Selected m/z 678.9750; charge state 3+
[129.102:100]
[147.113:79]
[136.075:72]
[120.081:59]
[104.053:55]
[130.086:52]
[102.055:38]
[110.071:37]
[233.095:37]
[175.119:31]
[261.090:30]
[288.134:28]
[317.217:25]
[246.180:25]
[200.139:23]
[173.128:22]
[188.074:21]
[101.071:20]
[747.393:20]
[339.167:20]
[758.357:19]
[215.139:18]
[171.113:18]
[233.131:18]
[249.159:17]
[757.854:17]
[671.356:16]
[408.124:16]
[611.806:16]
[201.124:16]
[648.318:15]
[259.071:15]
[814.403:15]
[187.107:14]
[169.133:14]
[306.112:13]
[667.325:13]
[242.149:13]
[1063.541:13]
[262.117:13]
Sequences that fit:
1) MEM[Oxidation]LYEGPHDDEAAIAVK (0.90)
Modified residues: oxidation on M3 | Formula: C87H135N21O31S2 | Monoisotopic mass: 2033.9074 Da | Intensity explained: 60% | Protein match: Eukaryotic translation elongation factor 2 (eEF2, P13060) | Protein positions: 355-372 | Residues the ladder does not order: M1-E2, Y5-E6, G7-I15
Marked peaks: 102.055 is Imm-E, 104.053 is Imm-M, 110.071 is Imm-H, 129.102 is y1-H2O+, 130.086 is y1-NH3+, 136.075 is Imm-Y, 147.113 is y1+, 171.113 is internal AV, 233.095 is a2+, 246.180 is y2+, 261.090 is b2+, 317.217 is y3+, 408.124 is b3+, 611.806 is y12++, 667.325 is y13-H2O++, 757.854 is y14++, 758.357 is y14++ M+1, 814.403 is y15++

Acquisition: The sample under study is from Drosophila melanogaster. The digesting enzyme was trypsin. Mass spectrometer: Q Exactive. Fragmentation method: HCD.